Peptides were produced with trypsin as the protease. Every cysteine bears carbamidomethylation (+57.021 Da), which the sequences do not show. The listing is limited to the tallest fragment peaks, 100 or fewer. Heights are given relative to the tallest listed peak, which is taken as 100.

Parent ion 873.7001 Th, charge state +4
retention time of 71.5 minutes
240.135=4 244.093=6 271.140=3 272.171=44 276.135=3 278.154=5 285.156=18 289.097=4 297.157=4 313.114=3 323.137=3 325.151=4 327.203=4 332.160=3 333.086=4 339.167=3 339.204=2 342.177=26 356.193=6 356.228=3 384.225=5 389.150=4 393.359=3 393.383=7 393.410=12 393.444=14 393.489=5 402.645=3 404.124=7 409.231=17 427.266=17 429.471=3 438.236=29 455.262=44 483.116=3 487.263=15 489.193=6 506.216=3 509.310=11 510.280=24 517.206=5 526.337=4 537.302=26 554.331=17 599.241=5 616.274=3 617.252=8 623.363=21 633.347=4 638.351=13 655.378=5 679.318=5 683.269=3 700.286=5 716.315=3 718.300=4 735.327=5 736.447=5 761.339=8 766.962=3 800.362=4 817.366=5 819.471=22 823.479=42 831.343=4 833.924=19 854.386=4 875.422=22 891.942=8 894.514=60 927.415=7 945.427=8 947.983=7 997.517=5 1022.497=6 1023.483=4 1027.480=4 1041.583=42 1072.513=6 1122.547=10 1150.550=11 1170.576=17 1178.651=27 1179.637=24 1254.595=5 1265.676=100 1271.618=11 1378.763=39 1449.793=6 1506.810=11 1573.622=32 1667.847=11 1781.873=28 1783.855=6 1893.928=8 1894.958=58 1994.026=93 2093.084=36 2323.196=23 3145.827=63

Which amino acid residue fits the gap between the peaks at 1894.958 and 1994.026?
Peak-to-peak difference 99.068; matches valine (V), residue mass 99.068.

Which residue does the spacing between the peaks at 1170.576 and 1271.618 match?
The gap equals 101.042 and corresponds to threonine (T), which has a residue mass of 101.048.

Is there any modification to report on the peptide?
None.

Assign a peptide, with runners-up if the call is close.
AVGNIVTGSDQQTQVVLDCGALSHFASLLTHPR
Chance of being right: 99%
Not ruled out: none

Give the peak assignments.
{"y11": 1265.676, "y18": 1994.026, "y8": 894.514, "y17": 1894.958, "y2": 272.171, "b5": 455.262, "y7": 823.479, "y9": 1041.583, "y12": 1378.763, "y19": 2093.084, "b5-NH3": 438.236, "y16": 1781.873, "y10": 1178.651, "b4": 342.177, "b6-NH3": 537.302, "y4": 510.280, "y5": 623.363, "y15^2+": 833.924, "internal GNI": 285.156, "a5": 427.266, "b12": 1170.576, "y3": 409.231, "b6": 554.331, "b7-NH3": 638.351, "b13": 1271.618, "y14": 1506.810, "y17^2+": 947.983, "internal DCGA": 404.124, "y13": 1449.793, "internal DQ": 244.093, "y6": 736.447, "b13-NH3": 1254.595, "internal VGNI": 384.225, "y18^2+": 997.517, "b7": 655.378, "internal CGA": 289.097, "internal NIV": 327.203, "b4-NH3": 325.151, "y11^2+": 633.347, "a6": 526.337, "internal DCG": 333.086, "internal LDC": 389.150, "internal VGN": 271.140}

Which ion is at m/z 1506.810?
m/z 1506.810 is due to y14, that is, the last 14 residues (GALSHFASLLTHPR), charge 1+.

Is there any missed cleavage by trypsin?
None.

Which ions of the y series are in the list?
y2, y3, y4, y5, y6, y7, y8, y9, y10, y11, y12, y13, y14, y15, y16, y17, y18 and y19.